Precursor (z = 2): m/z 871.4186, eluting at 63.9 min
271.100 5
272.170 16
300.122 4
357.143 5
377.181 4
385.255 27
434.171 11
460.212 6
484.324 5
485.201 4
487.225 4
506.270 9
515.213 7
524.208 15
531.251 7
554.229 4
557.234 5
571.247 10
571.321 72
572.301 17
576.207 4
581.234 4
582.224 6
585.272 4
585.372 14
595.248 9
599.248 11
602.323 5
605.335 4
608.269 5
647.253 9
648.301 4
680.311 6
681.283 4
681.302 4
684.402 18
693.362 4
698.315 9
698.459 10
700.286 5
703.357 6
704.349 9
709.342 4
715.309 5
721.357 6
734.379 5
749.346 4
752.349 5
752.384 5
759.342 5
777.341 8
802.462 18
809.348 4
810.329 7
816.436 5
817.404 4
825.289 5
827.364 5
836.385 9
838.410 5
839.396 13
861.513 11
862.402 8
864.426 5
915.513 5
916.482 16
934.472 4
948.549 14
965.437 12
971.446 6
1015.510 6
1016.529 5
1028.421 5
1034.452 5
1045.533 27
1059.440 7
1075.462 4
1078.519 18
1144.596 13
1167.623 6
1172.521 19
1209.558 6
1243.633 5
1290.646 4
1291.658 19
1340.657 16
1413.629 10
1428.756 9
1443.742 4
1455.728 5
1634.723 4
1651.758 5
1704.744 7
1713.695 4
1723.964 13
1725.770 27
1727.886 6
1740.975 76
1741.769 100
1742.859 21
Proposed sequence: GDQTC(pam)AM(ox)SYLTVLPR, probability 90%
Modifications: propionamide on C5 and oxidation on M7
Chemical formula: C73H120N20O25S2
Intensity explained: 13%
Source protein: Membrane-associated phosphatidylinositol transfer protein 3 (PITPNM3, Q9BZ71)
Ions assigned:
- y2, 272.17
- y3, 385.26
- y4, 484.32
- b5, 576.21
- y5, 585.37
- b6, 647.25
- y6, 698.46
- y12 2+, 721.36
- y7, 861.51
- prec-H2O 2+, 862.40
- y8, 948.55
- y11, 1340.66

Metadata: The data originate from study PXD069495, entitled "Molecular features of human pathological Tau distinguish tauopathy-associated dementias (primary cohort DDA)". The sample analysed here came from Homo sapiens. Sample conditions: material: cerebral cortex; clinical group: chronic traumatic encephalopathy; extract: sarkosyl-insoluble fraction. Digestion of the proteins employed trypsin. The instrument in this experiment was timsTOF Pro.